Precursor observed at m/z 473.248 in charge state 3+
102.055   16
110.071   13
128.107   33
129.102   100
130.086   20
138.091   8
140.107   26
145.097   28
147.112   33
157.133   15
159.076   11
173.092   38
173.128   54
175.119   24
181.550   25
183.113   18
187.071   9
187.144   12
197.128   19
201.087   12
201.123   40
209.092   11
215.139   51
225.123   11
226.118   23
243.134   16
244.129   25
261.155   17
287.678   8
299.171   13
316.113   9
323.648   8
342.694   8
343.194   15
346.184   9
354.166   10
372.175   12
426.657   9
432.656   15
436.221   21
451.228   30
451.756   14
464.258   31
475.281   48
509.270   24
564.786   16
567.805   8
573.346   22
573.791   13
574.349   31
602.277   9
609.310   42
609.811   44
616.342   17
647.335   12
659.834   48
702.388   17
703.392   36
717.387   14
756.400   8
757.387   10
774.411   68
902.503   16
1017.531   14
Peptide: VTAEDKGTGNK[+56.0262]NK
Match probability: 85%
Modifications: propionylation on K11
Formula: C58H100N18O23
Theoretical neutral mass: 1416.7209 Da
Intensity explained: 47%
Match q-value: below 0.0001
Source protein: Endoplasmic reticulum chaperone BiP (HSPA5, P11021)
Residues: 511-523
Species: Homo sapiens
Neutral mass: 1416.722 Da
Stretches of unproven order: G9-K11
Explained peaks: 102.055 (Imm-E), 129.102 (y_1-H2O), 130.086 (y_1-NH3), 147.112 (y_1), 173.128 (a_2), 183.113 (b_2-H2O), 201.123 (b_2), 244.129 (y_2-NH3), 261.155 (y_2), 316.113 (AED internal), 451.756 (y_8++), 509.270 (y_9++), 564.786 (y_10-H2O++), 573.791 (y_10++), 609.310 (y_11++), 609.811 (y_11++ iso1), 616.342 (y_5), 659.834 (y_12++), 717.387 (y_6), 756.400 (y_7-H2O), 757.387 (y_7-NH3), 774.411 (y_7), 902.503 (y_8), 1017.531 (y_9)

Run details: The study's record names Escherichia coli and Homo sapiens. Sample details: strain: A549; material: cells; treatment: 4% formaldehyde fixation; dose: 1 mM labeling reagent; time: 30 min labeling; medium: Ham's F-12K with 10% FBS. Digested with trypsin. Fragmentation: HCD; instrument: Orbitrap Eclipse.